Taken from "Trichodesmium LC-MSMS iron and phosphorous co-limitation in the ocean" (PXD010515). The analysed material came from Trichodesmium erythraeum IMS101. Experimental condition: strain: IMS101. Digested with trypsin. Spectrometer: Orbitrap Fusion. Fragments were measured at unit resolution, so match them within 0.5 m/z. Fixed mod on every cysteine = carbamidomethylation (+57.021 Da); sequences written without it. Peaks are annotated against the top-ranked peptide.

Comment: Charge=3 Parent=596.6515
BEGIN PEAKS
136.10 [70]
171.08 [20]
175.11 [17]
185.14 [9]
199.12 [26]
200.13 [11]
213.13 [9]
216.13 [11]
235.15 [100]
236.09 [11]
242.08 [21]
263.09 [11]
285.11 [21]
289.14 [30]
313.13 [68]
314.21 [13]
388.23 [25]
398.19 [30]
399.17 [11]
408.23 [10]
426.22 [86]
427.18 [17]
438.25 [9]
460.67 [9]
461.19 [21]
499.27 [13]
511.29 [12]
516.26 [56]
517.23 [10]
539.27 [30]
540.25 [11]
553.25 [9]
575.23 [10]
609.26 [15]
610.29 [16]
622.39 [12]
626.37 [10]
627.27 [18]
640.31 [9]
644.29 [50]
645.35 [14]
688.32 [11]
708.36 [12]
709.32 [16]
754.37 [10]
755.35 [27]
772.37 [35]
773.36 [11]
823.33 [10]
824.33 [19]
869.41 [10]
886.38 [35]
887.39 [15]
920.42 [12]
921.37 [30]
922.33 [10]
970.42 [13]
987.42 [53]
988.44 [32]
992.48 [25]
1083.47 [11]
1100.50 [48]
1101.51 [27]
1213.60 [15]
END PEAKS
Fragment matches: Imm-Y 136.10 | y(1) 175.11 | a(2) 235.15 | b(2) 263.09 | y(2) 289.14 | y(3) 388.23 | y(4)-NH3 499.27 | y(4) 516.26 | y(4) isotope 517.23 | b(6) 575.23 | y(5)-NH3 627.27 | y(5) 644.29 | y(5) isotope 645.35 | b(7) 688.32 | y(6)-H2O or y(14)-H2O++ 754.37 | y(6)-NH3 755.35 | y(6) 772.37 | y(6) isotope 773.36 | y(7)-NH3 869.41 | y(7) 886.38 | y(7) isotope 887.39 | y(8)-NH3 970.42 | y(8) 987.42 | y(8) isotope 988.44 | y(9)-NH3 1083.47 | y(9) 1100.50 | y(9) isotope 1101.51 | y(10) 1213.60
Suggested sequence: YVPSGAIITNQQQVNR
Estimated probability: 99%
Monoisotopic mass: 1786.9326 Da
Precursor error: +0.0 ppm
Intensity explained: 54%
Organism: Trichodesmium erythraeum
Stretches of unproven order: Y1-V2, P3-A6